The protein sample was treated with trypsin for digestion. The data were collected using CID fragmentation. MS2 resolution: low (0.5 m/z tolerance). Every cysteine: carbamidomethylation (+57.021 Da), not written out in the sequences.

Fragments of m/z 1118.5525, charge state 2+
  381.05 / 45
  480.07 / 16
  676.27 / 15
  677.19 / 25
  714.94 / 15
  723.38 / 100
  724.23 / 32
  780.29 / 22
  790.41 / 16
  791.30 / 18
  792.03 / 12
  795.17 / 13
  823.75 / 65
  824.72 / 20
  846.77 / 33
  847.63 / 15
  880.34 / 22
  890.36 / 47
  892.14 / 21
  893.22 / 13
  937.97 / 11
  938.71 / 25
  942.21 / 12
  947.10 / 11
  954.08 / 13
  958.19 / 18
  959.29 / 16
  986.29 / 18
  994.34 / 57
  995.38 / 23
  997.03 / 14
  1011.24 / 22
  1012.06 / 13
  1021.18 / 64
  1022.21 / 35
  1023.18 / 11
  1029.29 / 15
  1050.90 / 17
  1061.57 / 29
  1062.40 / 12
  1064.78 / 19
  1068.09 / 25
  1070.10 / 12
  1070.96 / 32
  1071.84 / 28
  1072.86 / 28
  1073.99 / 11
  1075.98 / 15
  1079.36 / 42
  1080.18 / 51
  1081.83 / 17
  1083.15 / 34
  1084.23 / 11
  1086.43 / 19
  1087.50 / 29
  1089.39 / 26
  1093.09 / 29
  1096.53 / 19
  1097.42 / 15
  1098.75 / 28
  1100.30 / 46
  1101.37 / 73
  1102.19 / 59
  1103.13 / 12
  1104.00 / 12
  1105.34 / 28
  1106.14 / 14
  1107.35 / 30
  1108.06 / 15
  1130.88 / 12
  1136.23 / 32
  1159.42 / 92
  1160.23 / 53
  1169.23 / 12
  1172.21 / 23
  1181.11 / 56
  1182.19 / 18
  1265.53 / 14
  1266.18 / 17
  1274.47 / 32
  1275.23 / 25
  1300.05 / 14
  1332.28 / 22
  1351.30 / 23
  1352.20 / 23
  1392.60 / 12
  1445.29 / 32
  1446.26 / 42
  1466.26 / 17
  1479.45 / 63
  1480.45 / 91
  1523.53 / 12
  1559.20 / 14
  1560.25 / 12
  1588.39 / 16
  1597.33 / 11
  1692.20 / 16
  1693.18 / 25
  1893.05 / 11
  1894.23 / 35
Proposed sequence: none found